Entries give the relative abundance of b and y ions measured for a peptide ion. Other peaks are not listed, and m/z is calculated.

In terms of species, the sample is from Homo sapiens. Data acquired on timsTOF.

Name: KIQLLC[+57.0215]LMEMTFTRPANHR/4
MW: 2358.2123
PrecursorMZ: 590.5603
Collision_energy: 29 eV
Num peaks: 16
312.178 19 y2
483.329 17 b4
499.768 30 y8^2
550.291 100 y9^2
594.311 18 y5
596.413 59 b5
615.812 64 y10^2
680.333 51 y11^2
681.353 33 b11^2
745.853 39 y12^2
756.444 11 b6
802.395 40 y13^2
805.411 39 b13^2
869.528 18 b7
882.411 29 y14^2
1129.611 63 b9

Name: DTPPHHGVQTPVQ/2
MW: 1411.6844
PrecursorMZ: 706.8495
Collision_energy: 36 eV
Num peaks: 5
343.198 100 y3
444.245 66 y4
572.304 86 y5
841.395 89 b8
1070.501 83 b10

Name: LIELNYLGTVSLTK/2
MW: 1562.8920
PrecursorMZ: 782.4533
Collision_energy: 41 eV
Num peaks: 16
227.175 89 b2
248.160 42 y2
356.218 72 b3
361.245 42 y3
448.277 60 y4
547.345 47 y5
583.345 71 b5
648.393 17 y6
705.414 100 y7
746.408 71 b6
818.498 85 y8
981.562 50 y9
1017.562 15 b9
1095.604 35 y10
1208.688 42 y11
1337.731 31 y12

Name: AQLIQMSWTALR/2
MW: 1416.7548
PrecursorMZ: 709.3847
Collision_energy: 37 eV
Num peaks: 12
313.187 100 b3
426.271 62 b4
460.288 77 y4
554.330 60 b5
646.367 70 y5
685.370 22 b6
733.399 74 y6
864.440 63 y7
992.498 62 y8
1105.582 24 y9
1218.666 60 y10
1243.650 37 b11

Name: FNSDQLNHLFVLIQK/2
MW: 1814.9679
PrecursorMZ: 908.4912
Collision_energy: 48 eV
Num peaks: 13
275.171 60 y2
349.151 54 b3
388.255 58 y3
501.340 61 y4
592.236 23 b5
600.408 30 y5
747.476 22 y6
956.422 46 b8
1069.506 100 b9
1111.662 29 y9
1216.575 47 b10
1352.805 25 y11
1428.727 32 b12

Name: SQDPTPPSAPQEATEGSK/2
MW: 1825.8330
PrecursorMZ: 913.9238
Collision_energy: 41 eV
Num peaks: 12
291.166 64 y3
331.125 64 b3
521.257 92 y5
529.225 97 b5
592.294 100 y6
881.400 57 b9
946.448 83 y9
978.453 23 b10
1017.485 41 y10
1104.517 39 y11
1201.570 98 y12
1298.622 38 y13

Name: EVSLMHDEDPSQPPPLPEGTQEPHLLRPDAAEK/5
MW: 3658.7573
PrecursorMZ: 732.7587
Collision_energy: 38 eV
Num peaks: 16
347.193 80 y3
560.275 43 b5
620.761 65 b11^2
623.849 100 y11^2
733.317 53 b13^2
752.399 42 y13^2
786.410 30 y7
812.361 58 b7
831.434 53 y15^2
895.955 60 y16^2
899.495 87 y8
944.482 66 y17^2
1012.579 18 y9
1056.430 51 b9
1149.637 34 y10
1153.483 50 b10

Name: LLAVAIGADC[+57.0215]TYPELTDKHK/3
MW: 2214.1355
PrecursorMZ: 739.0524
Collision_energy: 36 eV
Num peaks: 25
227.175 40 b2
284.172 22 y2
298.213 37 b3
397.281 38 b4
412.267 46 y3
468.318 29 b5
484.264 42 y8^2
527.294 14 y4
581.402 19 b6
628.341 15 y5
638.424 34 b7
696.335 27 y11^2
709.461 13 b8
741.425 30 y6
753.848 31 y12^2
789.367 28 y13^2
817.878 100 y14^2
870.468 5 y7
874.420 61 y15^2
909.938 35 y16^2
959.472 20 y17^2
967.521 39 y8
994.991 52 y18^2
1051.533 30 y19^2
1130.584 24 y9

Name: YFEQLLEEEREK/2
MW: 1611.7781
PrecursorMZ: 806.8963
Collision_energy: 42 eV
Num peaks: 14
311.139 87 b2
432.257 64 y3
440.182 67 b3
561.299 79 y4
568.240 64 b4
681.324 16 b5
690.342 100 y5
794.408 45 b6
819.384 60 y6
923.451 8 b7
932.468 33 y7
1045.552 29 y8
1173.611 51 y9
1302.654 22 y10

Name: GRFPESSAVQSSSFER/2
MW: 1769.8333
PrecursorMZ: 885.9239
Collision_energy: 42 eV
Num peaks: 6
361.198 100 b3
712.326 99 y6
840.385 69 y7
939.453 59 y8
1010.490 64 y9
1184.554 67 y11

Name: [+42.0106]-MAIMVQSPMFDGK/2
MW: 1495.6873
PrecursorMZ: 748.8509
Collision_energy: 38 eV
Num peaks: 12
245.095 47 b2
319.161 7 y3
358.180 100 b3
466.230 35 y4
489.220 15 b4
588.288 45 b5
694.323 86 y6
781.355 61 y7
803.379 40 b7
909.413 15 y8
1008.482 12 y9
1139.522 50 y10